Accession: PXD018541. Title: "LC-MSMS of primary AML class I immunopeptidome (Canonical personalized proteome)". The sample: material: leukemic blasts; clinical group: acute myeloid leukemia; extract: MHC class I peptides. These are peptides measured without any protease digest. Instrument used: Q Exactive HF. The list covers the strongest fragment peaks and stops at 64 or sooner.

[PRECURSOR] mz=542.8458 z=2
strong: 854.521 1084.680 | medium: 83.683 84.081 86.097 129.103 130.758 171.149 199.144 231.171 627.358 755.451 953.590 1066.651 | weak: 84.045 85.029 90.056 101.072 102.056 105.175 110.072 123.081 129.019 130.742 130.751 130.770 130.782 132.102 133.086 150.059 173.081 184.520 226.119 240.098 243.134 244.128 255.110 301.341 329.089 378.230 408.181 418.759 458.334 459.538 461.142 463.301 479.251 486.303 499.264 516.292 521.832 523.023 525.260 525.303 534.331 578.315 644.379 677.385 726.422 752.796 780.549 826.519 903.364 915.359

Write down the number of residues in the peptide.
Residues: 9.

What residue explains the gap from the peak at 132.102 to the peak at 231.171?
The residue matching the gap of 99.069 is valine (V), residue mass 99.068.

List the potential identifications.
DRLNKKVVL
Chance of being right: 0.99

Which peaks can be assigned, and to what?
132.10: y1+ | 231.17: y2+ | 458.33: y4+ | 499.26: b4+ | 627.36: b5+ | 755.45: b6+ | 378.23: b6++ | 854.52: b7+ | 953.59: b8+ | 255.11: b2-NH3+ | 418.76: b7-H2O++ | 534.33: parent-NH3++ | 1084.68: parent+ | 84.08: immonium K-NH3 | 86.10: immonium L/I

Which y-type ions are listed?
y1, y2 and y4.

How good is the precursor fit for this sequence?
Referenced to the computed m/z of 542.8455, the error is +0.6 ppm.

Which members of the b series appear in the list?
b4, b5, b6, b7 and b8.

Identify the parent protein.
U5 small nuclear ribonucleoprotein 200 kDa helicase (SNRNP200, O75643), residues 1399 to 1407.